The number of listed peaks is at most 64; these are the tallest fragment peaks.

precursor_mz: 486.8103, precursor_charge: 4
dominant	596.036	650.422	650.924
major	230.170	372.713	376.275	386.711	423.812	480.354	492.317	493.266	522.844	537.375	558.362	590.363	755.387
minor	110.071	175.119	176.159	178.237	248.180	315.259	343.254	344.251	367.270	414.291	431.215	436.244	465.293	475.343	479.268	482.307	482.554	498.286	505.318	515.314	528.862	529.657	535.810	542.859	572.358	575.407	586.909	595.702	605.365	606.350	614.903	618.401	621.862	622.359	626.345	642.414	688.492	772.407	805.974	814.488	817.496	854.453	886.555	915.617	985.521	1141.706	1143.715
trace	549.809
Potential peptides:
1) [TMT6plex]-REQEVNILK[TMT6plex]K[TMT6plex]	0.99
Modifications: a TMT 6/10/11-plex tag on the N-terminus, a TMT 6/10/11-plex tag on K9 and a TMT 6/10/11-plex tag on K10
Theoretical neutral mass: 1943.2136 Da
Precursor mass error: -0.8 ppm
Protein match: Myosin-9 (MYH9, A0ABI7YXZ1)
Residues: 1186-1195
Species: Felis catus
Precursor neutral mass: 1943.212 Da
Residues the ladder does not order: R1-E2, Q3-E4
Fragment assignments: tag ion 230.170, y2++ 367.270, y1 376.275, b4++ 386.711, y3++ 423.812, b5++ 436.244, y4++ 480.354, p-H2O++++ 482.307, p-NH3++++ 482.554, b6++ 493.266, b2-NH3 498.286, b2 515.314, y5-NH3++ 528.862, y5++ 537.375, b7++ 549.809, y6++ 586.909, b8++ 606.350, b3-NH3 626.345, b4-NH3 755.387, b4 772.407, b5-NH3 854.453, b6 985.521

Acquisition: Biological source: Felis catus. Recorded for this sample: material: kidney medulla. Proteolysis: trypsin. The mass spectrometer used for acquisition was Orbitrap Fusion Lumos.